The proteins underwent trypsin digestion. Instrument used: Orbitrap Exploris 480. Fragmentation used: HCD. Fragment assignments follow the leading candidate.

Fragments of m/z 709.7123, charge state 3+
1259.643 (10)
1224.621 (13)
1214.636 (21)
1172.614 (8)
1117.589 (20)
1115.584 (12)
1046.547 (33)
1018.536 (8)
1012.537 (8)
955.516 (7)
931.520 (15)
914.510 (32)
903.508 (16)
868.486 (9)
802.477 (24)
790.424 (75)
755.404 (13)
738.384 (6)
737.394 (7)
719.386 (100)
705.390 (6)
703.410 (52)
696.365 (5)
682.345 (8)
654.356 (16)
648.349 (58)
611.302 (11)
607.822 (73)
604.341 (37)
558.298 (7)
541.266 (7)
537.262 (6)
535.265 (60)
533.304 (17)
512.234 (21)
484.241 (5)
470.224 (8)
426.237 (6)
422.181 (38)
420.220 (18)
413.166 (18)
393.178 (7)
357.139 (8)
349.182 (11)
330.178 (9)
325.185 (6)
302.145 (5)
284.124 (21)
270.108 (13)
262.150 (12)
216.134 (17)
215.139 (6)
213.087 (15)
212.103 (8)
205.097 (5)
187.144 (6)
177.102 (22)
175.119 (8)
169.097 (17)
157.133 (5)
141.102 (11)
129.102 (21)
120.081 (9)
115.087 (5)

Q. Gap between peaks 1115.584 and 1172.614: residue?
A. gap=57.030; residue=glycine (G); residue mass=57.021

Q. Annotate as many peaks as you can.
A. 175.119 is y1 +R; 262.150 is y2 +S; 422.181 is y3 +C(cam); 535.265 is y4 +L; 648.349 is y5 +L; 719.386 is y6 +A; 790.424 is y7 +A; 903.508 is y8 +L; 1018.536 is y9 +D; 1115.584 is y10 +P; 558.298 is y10++; 1172.614 is y11 +G; 1259.643 is y12 +S; 737.394 is y14++ +TL; 216.134 is b2 +SK; 330.178 is b3 +N; 654.356 is b6 +PNL; 755.404 is b7 +T; 868.486 is b8 +L; 955.516 is b9 +S; 1012.537 is b10 +G; 1224.621 is b12 +PD; 738.384 is b7-NH3; 426.237 is b8-NH3++; 696.365 is b14-NH3++; 187.144 is int(LT-CO); 212.103 is int(NP); 213.087 is int(PD); 215.139 is int(LT); 270.108 is int(GPD); 325.185 is int(PNL); 357.139 is int(SGPD)

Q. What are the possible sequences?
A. SKNPNLTLSGPDLAALLC(cam)SR (confident, 99%)
Probable second peptide in the scan: GFPADEVVALASSR (2+, m/z 709.87): 205.097 is b2; 349.182 is y3; 420.220 is y4; 533.304 is y5; 604.341 is y6; 703.410 is y7; 802.477 is y8; 931.520 is y9; 1046.547 is y10; 1117.589 is y11; 1214.636 is y12